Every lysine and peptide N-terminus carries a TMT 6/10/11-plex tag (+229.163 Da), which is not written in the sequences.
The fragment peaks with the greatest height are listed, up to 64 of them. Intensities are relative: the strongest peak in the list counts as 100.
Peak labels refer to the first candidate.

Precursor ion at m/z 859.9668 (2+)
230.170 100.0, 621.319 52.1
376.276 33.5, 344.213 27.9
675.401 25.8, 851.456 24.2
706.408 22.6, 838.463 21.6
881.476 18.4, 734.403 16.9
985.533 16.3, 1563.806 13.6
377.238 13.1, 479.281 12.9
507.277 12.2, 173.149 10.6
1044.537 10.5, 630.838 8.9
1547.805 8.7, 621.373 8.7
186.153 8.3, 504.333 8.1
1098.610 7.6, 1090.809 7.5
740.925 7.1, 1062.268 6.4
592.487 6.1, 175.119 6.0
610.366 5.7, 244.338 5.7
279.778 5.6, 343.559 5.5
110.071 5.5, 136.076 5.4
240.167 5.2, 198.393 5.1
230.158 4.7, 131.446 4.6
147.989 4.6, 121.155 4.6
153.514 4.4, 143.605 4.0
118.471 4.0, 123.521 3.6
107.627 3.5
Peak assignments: 376.276 (y(1)); 504.333 (y(2)); 675.401 (y(4)); 838.463 (y(5)); 985.533 (y(6)); 1098.610 (y(7)); 344.213 (b(1)); 507.277 (b(2)); 621.319 (b(3)); 734.403 (b(4)); 881.476 (b(5)); 1044.537 (b(6)); 479.281 (a(2)); 706.408 (a(4)); 851.456 (precursor-NH3++); 136.076 (imm Y); 230.170 (whole tag)
Peptide: NYNIFYGNQK, very strong
Monoisotopic mass: 1717.9194 Da; Error: -0.2 ppm; Matched intensity: 70%; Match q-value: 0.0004; Species: Canis lupus; Precursor neutral mass: 1717.919 Da

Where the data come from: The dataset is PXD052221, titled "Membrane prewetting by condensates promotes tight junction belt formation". Species: Canis lupus familiaris. Recorded for this sample: strain: MDCK-II. The sample was digested using trypsin. Which instrument? Orbitrap Fusion Lumos.